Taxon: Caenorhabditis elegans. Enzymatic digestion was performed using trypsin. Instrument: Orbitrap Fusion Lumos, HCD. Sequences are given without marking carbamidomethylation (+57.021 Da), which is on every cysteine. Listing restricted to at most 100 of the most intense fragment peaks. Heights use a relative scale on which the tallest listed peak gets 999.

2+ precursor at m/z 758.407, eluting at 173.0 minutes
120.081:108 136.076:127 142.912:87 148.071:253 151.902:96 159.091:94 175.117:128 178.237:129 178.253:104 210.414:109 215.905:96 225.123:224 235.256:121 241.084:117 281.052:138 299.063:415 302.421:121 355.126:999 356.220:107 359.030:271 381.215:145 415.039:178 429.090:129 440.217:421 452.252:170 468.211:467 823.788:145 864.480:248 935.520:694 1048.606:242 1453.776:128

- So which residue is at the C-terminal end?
  K, lysine.

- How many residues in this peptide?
  Residue count: 14.

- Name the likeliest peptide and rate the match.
  1. [Gln->pyro-Glu]-QENLIADLALAFSK, 99%

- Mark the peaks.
  b(3) at 355.13; y(9) at 935.52; b(4) at 468.21; a(4) at 440.22; y(8) at 864.48; y(10) at 1048.61; y(4) at 452.25; y(3) at 381.22; b(2) at 241.08; Imm-F at 120.08

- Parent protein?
  VWFA domain-containing protein (vwa-8, Q19346), residues 385 to 398.

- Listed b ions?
  b2, b3 and b4.